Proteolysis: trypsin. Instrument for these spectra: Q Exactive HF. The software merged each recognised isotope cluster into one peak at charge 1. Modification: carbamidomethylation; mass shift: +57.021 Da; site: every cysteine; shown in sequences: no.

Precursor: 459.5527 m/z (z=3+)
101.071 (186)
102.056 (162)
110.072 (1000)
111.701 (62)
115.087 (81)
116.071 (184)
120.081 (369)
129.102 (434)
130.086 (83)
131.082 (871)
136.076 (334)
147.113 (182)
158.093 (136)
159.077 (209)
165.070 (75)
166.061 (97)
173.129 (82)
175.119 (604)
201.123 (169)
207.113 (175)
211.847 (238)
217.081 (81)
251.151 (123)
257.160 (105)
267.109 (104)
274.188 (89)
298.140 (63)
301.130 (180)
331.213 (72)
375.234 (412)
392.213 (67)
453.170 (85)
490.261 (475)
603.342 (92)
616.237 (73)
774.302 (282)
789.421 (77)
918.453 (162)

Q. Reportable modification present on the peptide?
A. No modifications to list.

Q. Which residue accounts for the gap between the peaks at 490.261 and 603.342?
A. The spacing of 113.081 matches leucine or isoleucine (L/I), whose residue mass is 113.084.

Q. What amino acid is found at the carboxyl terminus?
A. R, arginine.

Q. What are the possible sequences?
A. SAYHEADIDTVR
Certainty: 99%
Other contenders: none

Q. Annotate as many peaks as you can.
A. 110.072 is imm(H) | 131.082 is a2 | 175.119 is y1 | 490.261 is y4 | 375.234 is y3 | 136.076 is imm(Y) | 774.302 is b7 | 159.077 is b2 | 301.130 is int. YH | 201.123 is int. TV | 918.453 is y8 | 102.056 is imm(E) | 158.093 is y1-NH3 | 257.160 is y2-NH3 | 267.109 is int. HE | 603.342 is y5 | 274.188 is y2 | 453.170 is int. HEAD | 173.129 is int. TV-CO | 217.081 is int. DT

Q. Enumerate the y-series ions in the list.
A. y1, y2, y3, y4, y5 and y8.